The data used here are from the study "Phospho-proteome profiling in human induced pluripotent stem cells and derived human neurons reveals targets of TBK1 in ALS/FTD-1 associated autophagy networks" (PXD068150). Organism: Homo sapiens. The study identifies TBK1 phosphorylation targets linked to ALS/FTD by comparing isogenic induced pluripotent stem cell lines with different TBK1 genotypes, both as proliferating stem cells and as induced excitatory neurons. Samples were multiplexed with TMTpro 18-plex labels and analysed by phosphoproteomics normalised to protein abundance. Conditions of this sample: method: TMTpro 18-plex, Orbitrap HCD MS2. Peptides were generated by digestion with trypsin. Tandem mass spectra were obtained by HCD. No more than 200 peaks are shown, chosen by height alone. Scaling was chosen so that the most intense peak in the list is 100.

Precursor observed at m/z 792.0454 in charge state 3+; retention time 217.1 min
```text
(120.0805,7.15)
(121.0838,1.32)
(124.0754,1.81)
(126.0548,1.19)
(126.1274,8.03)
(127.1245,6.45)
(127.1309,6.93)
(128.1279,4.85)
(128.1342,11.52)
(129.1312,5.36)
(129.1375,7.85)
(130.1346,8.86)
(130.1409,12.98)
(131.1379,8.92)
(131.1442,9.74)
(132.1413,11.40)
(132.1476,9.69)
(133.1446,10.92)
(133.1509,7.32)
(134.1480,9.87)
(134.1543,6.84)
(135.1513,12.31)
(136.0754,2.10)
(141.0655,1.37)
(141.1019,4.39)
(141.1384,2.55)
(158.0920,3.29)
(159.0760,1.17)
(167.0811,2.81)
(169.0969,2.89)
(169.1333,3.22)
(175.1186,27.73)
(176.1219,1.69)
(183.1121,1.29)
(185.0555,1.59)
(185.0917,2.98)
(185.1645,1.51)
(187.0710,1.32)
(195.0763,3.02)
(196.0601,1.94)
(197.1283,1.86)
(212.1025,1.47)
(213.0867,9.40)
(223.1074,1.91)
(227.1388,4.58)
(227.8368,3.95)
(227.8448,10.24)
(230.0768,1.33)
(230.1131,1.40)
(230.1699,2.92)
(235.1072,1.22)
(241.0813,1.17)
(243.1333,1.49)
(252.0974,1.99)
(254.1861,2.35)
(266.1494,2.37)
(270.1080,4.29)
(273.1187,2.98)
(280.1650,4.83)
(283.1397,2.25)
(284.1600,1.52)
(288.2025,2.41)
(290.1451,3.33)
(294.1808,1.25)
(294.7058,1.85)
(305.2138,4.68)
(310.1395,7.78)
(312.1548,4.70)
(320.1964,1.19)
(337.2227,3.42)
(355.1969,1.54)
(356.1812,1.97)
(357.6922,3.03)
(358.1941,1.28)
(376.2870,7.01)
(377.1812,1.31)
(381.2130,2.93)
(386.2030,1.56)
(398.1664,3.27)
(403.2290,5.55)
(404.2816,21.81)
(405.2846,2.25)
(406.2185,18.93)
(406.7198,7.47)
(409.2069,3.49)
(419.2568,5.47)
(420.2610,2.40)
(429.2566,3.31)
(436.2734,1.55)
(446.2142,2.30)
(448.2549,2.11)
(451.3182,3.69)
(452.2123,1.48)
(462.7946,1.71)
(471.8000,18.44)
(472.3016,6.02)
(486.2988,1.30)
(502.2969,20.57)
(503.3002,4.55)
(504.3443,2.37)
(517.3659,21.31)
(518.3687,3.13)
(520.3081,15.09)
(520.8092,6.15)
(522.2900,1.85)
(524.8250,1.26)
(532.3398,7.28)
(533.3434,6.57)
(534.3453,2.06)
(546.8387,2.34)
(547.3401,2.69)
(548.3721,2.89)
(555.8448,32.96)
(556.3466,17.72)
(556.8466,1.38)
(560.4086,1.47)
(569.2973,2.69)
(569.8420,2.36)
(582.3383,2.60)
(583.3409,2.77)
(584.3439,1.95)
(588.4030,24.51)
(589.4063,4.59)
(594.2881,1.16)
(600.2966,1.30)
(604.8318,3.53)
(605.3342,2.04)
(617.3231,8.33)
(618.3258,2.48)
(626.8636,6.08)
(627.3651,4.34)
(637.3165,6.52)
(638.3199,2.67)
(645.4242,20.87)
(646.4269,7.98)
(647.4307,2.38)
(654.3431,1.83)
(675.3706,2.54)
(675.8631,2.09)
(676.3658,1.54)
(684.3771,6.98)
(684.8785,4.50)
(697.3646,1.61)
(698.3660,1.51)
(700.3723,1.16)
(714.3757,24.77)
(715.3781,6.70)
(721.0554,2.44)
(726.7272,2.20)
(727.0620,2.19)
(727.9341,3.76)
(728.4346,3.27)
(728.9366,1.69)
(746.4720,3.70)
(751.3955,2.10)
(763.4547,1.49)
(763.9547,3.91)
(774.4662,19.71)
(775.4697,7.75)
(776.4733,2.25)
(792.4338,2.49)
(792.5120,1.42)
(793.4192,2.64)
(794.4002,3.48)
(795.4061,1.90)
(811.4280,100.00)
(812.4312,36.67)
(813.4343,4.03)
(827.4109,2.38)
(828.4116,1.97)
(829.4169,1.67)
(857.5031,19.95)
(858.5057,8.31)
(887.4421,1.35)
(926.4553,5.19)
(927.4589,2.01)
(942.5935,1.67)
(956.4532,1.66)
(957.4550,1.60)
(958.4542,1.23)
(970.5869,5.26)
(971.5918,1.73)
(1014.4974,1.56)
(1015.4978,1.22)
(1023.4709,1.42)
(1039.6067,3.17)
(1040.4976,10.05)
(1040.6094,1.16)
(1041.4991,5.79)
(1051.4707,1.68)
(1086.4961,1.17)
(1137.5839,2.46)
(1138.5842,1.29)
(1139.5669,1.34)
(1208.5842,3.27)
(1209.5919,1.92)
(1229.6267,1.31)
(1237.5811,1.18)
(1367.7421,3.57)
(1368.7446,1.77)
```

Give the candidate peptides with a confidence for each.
{"[+304.2071]-VLAGET[+79.9663]LS[+79.9663]VNDPPDVLDR": 0.99}

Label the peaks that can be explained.
126.1274 → tag reporter
127.1245 → tag reporter
127.1309 → tag reporter
128.1279 → tag reporter
128.1342 → tag reporter
129.1312 → tag reporter
129.1375 → tag reporter
130.1346 → tag reporter
130.1409 → tag reporter
131.1379 → tag reporter
131.1442 → tag reporter
132.1413 → tag reporter
132.1476 → tag reporter
133.1446 → tag reporter
133.1509 → tag reporter
134.1480 → tag reporter
134.1543 → tag reporter
135.1513 → tag reporter
158.0920 → y1-NH3
159.0760 → int. GE-CO
175.1186 → y1
176.1219 → y1 isotope
185.0917 → int. DP-CO
187.0710 → int. GE
213.0867 → int. DP
230.0768 → int. ND
273.1187 → y2-NH3
290.1451 → y2
305.2138 → tag ion
310.1395 → int. DPP
312.1548 → int. PDV
357.6922 → y6 2+
358.1941 → y6 2+ isotope
376.2870 → a1
386.2030 → y3-NH3
403.2290 → y3
404.2816 → b1
405.2846 → b1 isotope
406.2185 → y7 2+
406.7198 → y7 2+ isotope
409.2069 → int. PPDV
502.2969 → y4
503.3002 → y4 isotope
517.3659 → b2
518.3687 → b2 isotope
522.2900 → int. PPDVL
560.4086 → a3
588.4030 → b3
589.4063 → b3 isotope
600.2966 → y5-NH3
617.3231 → y5
618.3258 → y5 isotope
637.3165 → int. PPDVLD
638.3199 → int. PPDVLD isotope
645.4242 → b4
646.4269 → b4 isotope
647.4307 → b4 2nd isotope
714.3757 → y6
715.3781 → y6 isotope
746.4720 → a5
774.4662 → b5
775.4697 → b5 isotope
776.4733 → b5 2nd isotope
794.4002 → y7-NH3
795.4061 → y7-NH3 isotope
811.4280 → y7
812.4312 → y7 isotope
813.4343 → y7 2nd isotope
857.5031 → b6-H3PO4
858.5057 → b6-H3PO4 isotope
926.4553 → y8
927.4589 → y8 isotope
970.5869 → b7-H3PO4
971.5918 → b7-H3PO4 isotope
1023.4709 → y9-NH3
1040.4976 → y9
1041.4991 → y9 isotope
1137.5839 → b8-H3PO4
1138.5842 → b8-H3PO4 isotope
1139.5669 → y10
1208.5842 → y11-H3PO4
1209.5919 → y11-H3PO4 isotope